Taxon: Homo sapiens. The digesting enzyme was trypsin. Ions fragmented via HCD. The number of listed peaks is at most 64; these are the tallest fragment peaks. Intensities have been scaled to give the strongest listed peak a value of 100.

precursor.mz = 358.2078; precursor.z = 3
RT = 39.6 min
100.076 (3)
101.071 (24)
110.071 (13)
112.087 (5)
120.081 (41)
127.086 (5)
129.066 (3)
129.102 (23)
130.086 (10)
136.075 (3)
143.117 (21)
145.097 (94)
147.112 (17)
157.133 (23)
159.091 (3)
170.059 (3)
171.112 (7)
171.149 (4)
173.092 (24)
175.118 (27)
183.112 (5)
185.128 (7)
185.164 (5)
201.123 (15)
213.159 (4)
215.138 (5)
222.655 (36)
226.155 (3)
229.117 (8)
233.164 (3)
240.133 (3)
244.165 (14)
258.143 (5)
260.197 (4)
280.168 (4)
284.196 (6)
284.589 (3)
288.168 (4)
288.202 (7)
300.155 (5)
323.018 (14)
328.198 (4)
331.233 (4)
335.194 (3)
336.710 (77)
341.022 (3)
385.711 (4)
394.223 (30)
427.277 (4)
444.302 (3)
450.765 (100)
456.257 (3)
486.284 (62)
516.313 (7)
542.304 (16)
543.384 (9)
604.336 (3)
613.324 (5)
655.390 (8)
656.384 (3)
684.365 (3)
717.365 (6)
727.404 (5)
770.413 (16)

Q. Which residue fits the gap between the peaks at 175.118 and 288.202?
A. Observed difference: 113.084. Matching residue: leucine or isoleucine (L/I). Residue mass: 113.084.

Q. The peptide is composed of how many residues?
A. 9 residues long.

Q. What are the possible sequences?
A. {"TALDIDRLR": "99%"}

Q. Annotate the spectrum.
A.
112.087  immonium R-NH3
145.097  a2
157.133  internal AL-CO
173.092  b2
175.118  y1
185.128  internal AL
201.123  internal LD-CO
222.655  y3++
229.117  internal LD
280.168  y4++
288.202  y2
300.155  internal ALD
328.198  y5-NH3++
336.710  y5++
385.711  y6-NH3++
394.223  y6++
427.277  y3-NH3
444.302  y3
450.765  y7++
486.284  y8++
542.304  y4-NH3
655.390  y5-NH3
770.413  y6-NH3